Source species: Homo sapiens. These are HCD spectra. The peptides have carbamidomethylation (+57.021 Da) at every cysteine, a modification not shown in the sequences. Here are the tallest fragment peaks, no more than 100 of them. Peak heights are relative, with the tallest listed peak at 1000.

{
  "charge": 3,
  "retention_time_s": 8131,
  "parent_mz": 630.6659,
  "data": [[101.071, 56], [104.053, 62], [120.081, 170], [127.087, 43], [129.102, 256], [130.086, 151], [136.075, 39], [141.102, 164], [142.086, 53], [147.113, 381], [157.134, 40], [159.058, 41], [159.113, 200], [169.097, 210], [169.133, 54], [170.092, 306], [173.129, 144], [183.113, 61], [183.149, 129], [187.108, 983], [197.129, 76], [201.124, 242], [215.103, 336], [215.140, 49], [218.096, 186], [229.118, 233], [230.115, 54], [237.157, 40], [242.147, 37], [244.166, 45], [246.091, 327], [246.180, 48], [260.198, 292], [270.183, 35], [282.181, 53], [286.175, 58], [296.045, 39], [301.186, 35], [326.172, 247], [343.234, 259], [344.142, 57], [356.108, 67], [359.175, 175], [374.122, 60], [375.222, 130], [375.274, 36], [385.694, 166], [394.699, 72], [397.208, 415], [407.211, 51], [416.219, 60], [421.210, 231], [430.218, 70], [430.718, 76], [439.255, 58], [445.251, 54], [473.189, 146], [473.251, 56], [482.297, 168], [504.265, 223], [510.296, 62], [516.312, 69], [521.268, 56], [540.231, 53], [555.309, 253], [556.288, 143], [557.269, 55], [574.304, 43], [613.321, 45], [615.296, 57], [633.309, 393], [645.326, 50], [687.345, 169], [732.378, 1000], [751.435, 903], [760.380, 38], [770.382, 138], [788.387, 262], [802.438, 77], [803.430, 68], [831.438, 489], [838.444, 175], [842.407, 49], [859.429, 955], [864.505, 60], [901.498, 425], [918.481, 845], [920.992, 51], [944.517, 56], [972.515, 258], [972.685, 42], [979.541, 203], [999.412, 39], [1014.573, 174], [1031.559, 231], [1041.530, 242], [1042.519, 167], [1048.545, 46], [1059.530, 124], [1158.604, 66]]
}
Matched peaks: 101.071 imm. Q, 129.102 y1-H2O, 130.086 y1-NH3, 147.113 y1, 173.129 internal-IS-CO, 183.113 internal-IS-H2O, 187.108 a2, 201.124 internal-IS, 215.103 b2, 229.118 internal-VE, 230.115 internal-TQ, 260.198 y2, 286.175 internal-TAI, 356.108 internal-EED-H2O, 374.122 internal-EED, 375.222 y3, 385.694 b7-H2O^2, 394.699 b7^2, 416.219 y7^2, 421.210 b8-H2O^2, 430.218 b8^2, 430.718 b8^2+i, 473.189 internal-VEED, 504.265 y4, 521.268 b10-H2O^2, 615.296 y5-H2O, 633.309 y5, 687.345 b6, 732.378 y6, 770.382 b7-H2O, 788.387 b7, 831.438 y7, 838.444 y15^2, 842.407 b8-NH3, 859.429 b8, 918.481 y8, 944.517 a9, 972.515 b9, 1031.559 y9, 1041.530 b10-H2O, 1042.519 b10-NH3, 1059.530 b10, 1158.604 b11
ID: DVSRTQTAISVVEEDLK
Estimated probability: 99%
Elemental formula: C79H136N22O31; Precursor mass error: +0.9 ppm; Intensity explained: 60%; Bond coverage: 12 of 16; Protein match: Transport and Golgi organization protein 1 homolog (MIA3, Q5JRA6); Residues: 1456-1472; Species: Homo sapiens; Observed mass: 1888.976 Da; Order not shown by the fragments: D1-V2, S3-Q6